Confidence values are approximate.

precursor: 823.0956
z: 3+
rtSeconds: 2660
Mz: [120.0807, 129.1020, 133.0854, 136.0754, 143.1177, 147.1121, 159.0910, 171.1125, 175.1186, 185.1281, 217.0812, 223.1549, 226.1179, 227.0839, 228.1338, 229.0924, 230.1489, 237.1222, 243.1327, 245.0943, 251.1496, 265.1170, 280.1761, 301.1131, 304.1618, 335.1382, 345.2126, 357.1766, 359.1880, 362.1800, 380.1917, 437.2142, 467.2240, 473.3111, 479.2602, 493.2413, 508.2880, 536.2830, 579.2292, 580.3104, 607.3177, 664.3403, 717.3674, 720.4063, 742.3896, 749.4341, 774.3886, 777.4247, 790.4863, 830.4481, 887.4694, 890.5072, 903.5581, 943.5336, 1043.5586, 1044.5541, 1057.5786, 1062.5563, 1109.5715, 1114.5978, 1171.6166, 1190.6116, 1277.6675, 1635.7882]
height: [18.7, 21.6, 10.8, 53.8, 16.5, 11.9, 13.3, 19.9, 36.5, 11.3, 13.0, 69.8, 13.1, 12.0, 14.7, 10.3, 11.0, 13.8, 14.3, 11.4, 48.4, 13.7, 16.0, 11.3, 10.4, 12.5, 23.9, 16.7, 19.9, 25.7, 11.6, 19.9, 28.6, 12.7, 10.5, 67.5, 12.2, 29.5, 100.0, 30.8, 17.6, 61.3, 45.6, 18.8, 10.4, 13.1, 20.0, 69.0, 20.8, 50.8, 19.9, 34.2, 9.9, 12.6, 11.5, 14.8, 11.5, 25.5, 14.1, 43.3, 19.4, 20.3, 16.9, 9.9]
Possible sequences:
1. HIE[+57.0215]VQILGDQYGNILHLYER - outside chance, 35%
2. HIEVQILGD[+57.0215]QYGNILHLYER - outside chance, 15%
Same sequence; the site is what is uncertain.
What each peak is (first sequence):
  136.0754 Imm-Y
  143.1177 int(LG-CO)
  171.1125 int(LG)
  175.1186 y1
  223.1549 a2
  228.1338 int(VQ)
  251.1496 b2
  301.1131 int(GDQ)
  304.1618 y2
  359.1880 y5^2
  437.2142 b3
  467.2240 y3
  508.2880 a4
  536.2830 b4
  580.3104 y4
  664.3403 b5
  717.3674 y5
  749.4341 a6
  777.4247 b6
  830.4481 y6
  890.5072 b7
  943.5336 y7
  1044.5541 b9-H2O
  1057.5786 y8
  1062.5563 b9
  1114.5978 y9
  1190.6116 b10
  1277.6675 y10

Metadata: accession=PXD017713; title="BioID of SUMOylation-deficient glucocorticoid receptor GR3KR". Sample origin: Homo sapiens. Recorded for this sample: strain: Flp-In 293 T-REx; material: cells; genotype: BirA*-GR3KR SUMOylation-deficient glucocorticoid receptor (K277,293,703R), tetracycline-inducible; treatment: dexamethasone; time: 6 h; extract: Strep-Tactin biotin pull-down. Cleavage enzyme: trypsin. Mass spectrometer LTQ Orbitrap Elite, fragmentation HCD.